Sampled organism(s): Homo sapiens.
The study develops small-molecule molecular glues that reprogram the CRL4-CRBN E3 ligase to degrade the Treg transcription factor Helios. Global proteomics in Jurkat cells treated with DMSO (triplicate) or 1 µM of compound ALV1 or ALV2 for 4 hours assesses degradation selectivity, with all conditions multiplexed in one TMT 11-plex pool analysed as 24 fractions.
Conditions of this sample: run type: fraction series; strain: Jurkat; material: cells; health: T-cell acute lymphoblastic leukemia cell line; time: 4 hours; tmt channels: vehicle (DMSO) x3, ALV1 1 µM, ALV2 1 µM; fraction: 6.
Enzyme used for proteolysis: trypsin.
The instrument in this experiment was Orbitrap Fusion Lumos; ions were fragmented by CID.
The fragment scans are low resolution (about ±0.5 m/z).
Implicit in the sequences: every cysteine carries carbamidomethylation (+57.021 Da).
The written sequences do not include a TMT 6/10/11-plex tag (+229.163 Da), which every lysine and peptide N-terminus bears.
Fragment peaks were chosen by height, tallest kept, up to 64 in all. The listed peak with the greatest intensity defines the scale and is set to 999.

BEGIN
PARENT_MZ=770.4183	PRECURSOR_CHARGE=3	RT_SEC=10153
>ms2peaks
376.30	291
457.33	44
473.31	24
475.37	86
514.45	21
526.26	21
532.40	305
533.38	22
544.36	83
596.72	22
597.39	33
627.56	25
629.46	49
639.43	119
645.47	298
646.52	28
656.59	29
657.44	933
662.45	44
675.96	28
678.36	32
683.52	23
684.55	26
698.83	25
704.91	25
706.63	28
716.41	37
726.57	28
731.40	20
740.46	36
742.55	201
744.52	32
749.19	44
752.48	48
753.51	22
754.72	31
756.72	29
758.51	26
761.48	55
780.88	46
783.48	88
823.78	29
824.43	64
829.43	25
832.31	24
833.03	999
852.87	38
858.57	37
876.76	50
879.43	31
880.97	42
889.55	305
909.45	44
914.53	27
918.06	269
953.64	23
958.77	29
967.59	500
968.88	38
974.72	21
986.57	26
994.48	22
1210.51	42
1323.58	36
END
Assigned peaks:
mz,ion
376.30,y1
457.33,y2-18
475.37,y2
532.40,y3
533.38,y3 iso1
645.47,y4
646.52,y4 iso1
662.45,b10^2
716.41,b5
744.52,y5
783.48,b12^2
833.03,b13^2
858.57,y6
879.43,b6
889.55,b14^2
918.06,b15^2
967.59,b16^2
986.57,y7
994.48,b7
1210.51,b9
1323.58,b10
Ranked matches:
1) DSGNLYDSEIQNVLGVK	99%
Precursor error: +0.6 ppm | Cleavages seen: 11 of 16 | Protein: Shugoshin 2 (SGO2, Q562F6) | Location: 773-789 | Taxon: Homo sapiens | Observed mass: 2308.233 Da | Residues the ladder does not order: D1-L5, S8-E9